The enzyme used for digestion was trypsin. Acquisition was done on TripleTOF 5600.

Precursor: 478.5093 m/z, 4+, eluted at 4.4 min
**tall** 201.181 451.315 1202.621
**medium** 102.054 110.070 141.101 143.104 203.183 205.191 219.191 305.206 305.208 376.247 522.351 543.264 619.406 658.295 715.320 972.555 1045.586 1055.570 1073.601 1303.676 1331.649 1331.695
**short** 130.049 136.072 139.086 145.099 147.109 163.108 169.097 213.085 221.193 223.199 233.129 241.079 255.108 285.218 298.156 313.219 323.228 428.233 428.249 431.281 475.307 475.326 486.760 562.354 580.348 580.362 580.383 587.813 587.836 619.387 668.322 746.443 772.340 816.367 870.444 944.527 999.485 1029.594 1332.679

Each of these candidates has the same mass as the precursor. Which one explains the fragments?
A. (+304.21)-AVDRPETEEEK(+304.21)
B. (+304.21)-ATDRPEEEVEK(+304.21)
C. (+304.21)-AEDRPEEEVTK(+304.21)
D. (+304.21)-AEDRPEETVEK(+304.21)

Answer A: (+304.21)-AVDRPETEEEK(+304.21). b and y ions that find a matching peak: 9 for A, 4 for B, 2 for C and 4 for D.

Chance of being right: 99%
Fragment ions: imm. E at 102.054, b1+ at 376.247, y1+ at 451.315, b2+ at 475.326, a3+ at 562.354, y2+ at 580.362, b4+ at 746.443, b6+ at 972.555, b7-H2O+ at 1055.570, b7+ at 1073.601, b8+ at 1202.621, y8-H2O+ at 1303.676, b9+ at 1331.695